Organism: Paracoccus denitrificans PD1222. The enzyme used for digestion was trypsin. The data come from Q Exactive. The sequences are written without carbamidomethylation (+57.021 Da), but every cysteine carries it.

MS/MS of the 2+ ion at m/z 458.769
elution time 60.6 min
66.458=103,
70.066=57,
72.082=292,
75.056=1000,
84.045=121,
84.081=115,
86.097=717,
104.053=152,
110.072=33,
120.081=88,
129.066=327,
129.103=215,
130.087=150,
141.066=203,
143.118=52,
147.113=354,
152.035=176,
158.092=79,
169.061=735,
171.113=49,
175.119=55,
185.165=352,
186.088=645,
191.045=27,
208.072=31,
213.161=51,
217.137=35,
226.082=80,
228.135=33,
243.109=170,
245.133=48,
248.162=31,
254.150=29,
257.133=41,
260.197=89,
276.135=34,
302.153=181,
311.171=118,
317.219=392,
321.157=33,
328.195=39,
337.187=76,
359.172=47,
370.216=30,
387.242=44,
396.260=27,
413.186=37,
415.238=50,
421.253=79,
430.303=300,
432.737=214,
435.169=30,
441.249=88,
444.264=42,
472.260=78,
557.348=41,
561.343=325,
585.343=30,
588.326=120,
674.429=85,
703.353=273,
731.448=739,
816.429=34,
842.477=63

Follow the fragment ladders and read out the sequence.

Precursor neutral mass is 915.523 Da (m/z 458.769, charge state 2+).

y ladder from the C-terminus, baseline water + proton = 19.018:
y1 147.113: +128.095 = K
y2 260.197: +113.084 = L/I
y3 317.219: +57.022 = G
y4 430.303: +113.084 = L/I
y5 561.343: +131.040 = M
y6 674.429: +113.086 = L/I
y7 731.448: +57.019 = G
Delta mass, final y ion to intact peptide (MH+): 185.08 = a gap consistent with A + N, or G + Q

From a start of one proton (1.007), the b ions read from the N-terminal end:
b2 186.088: +185.081 = a gap consistent with A + N, or G + Q
b3 243.109: +57.021 = G

So far the sequence reads [185.081 Da]GLMLGLK, with masses in place of the unread parts. L stands for leucine or isoleucine, which have the same mass.

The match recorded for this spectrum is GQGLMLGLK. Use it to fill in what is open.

The gap of 185.081 is GQ, calculated 185.080.
The whole peptide comes to 915.521 Da, against 915.523 measured.

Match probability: 0.99
Fragment matches: 147.11 (y1), 260.20 (y2), 317.22 (y3), 430.30 (y4), 561.34 (y5), 674.43 (y6), 731.45 (y7), 186.09 (b2), 243.11 (b3), 129.10 (y1-H2O), 130.09 (y1-NH3), 842.48 (y8-NH3), 169.06 (b2-NH3), 226.08 (b3-NH3), 158.09 (a2), 143.12 (int GL-CO), 171.11 (int GL), 217.14 (int LM-CO), 245.13 (int LM), 302.15 (int GLM), 415.24 (int GLML), 84.05 (immonium Q-NH3), 84.08 (immonium K-NH3), 86.10 (immonium L/I), 104.05 (immonium M)